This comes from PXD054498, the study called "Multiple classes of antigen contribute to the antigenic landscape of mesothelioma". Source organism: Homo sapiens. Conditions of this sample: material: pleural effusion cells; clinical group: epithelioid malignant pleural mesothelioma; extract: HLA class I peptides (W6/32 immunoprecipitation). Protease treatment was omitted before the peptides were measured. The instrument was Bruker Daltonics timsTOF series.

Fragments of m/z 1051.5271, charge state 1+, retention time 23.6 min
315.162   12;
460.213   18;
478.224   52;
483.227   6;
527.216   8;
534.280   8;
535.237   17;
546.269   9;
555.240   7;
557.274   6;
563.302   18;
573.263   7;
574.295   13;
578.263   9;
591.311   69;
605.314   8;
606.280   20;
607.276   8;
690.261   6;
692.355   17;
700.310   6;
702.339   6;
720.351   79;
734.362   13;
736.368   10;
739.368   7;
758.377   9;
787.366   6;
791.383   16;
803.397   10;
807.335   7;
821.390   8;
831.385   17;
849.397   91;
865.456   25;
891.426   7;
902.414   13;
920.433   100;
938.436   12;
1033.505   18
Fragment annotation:
315.162,b3
460.213,b4-H2O
478.224,b4
534.280,internal EKYI
535.237,internal YIEE
574.295,y5
591.311,b5
692.355,a6
702.339,b6-H2O
720.351,b6
821.390,a7
831.385,b7-H2O
849.397,b7
865.456,y7
902.414,b8-H2O
920.433,b8
1033.505,parent-H2O
Best match: GEKYIEEAL
Confidence in the match: 0.99
Mods: none
Precursor mass error: -3.3 ppm
Precursor neutral mass: 1050.520 Da